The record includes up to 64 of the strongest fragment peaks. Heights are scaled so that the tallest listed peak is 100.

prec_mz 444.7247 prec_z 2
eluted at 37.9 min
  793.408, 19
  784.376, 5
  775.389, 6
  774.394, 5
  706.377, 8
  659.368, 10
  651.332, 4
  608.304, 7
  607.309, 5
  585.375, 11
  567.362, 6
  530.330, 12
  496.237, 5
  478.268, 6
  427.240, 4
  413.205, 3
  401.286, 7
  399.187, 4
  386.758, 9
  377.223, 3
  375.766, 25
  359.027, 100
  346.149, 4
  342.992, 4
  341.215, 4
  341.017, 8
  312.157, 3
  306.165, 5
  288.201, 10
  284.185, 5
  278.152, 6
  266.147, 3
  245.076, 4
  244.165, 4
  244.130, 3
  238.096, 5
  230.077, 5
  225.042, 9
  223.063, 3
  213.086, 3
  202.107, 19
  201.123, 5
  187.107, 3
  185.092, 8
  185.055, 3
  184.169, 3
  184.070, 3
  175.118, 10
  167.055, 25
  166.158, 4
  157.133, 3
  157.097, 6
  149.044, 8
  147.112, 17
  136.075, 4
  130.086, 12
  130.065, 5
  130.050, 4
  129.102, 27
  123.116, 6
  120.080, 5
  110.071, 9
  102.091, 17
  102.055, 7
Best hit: NDEELIR
Confidence: 0.90
Elemental formula: C36H61N11O15
Protein match: Thiamine-binding protein (GXM18_06585, A0ABX6J8Q8)
Species: Blautia producta
Order not fixed by the main ion series: none
Identified fragments: y1 (175.118), y2 (288.201), y3 (401.286), y4 (530.330), y5 (659.368), y6 (774.394), b2 (230.077), immonium E (102.055)

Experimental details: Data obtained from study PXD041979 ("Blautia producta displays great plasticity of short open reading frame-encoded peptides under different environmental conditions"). Origin (species): Blautia producta ATCC 27340 = DSM 2950. Sample conditions: strain: DSM 2950; genome: CP039126; material: cells; time: exponential phase; medium: YCFA; extract: low-molecular-weight fraction, basic depletion (ACN/TEAB). Cleaved with trypsin. MS/MS fragmentation: HCD.